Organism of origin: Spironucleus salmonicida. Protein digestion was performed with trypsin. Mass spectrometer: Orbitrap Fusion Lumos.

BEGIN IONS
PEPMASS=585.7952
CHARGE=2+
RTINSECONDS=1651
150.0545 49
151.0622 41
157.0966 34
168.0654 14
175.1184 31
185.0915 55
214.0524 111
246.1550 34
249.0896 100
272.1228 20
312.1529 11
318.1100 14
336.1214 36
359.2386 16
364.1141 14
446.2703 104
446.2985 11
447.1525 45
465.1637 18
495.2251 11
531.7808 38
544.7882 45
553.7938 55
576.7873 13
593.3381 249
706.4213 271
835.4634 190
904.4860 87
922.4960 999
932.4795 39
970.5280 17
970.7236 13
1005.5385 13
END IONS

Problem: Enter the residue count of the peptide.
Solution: Residues: 10.

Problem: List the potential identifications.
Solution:
#1 TM(ox)SELFSLAR (prob. 99%)

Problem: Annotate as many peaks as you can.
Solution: {"y1": 175.1184, "b2-CH4SO": 185.0915, "y2": 246.1550, "b2": 249.0896, "b3-CH4SO": 272.1228, "b3-H2O": 318.1100, "b3": 336.1214, "y3": 359.2386, "int M(ox)SE": 364.1141, "y4": 446.2703, "b4-H2O": 447.1525, "b4": 465.1637, "precursor-CH4SO²⁺": 553.7938, "precursor-H2O²⁺": 576.7873, "y5": 593.3381, "y6": 706.4213, "y7": 835.4634, "y8-H2O": 904.4860, "y8": 922.4960, "y9-CH4SO": 1005.5385}

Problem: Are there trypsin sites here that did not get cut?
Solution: Count: 0.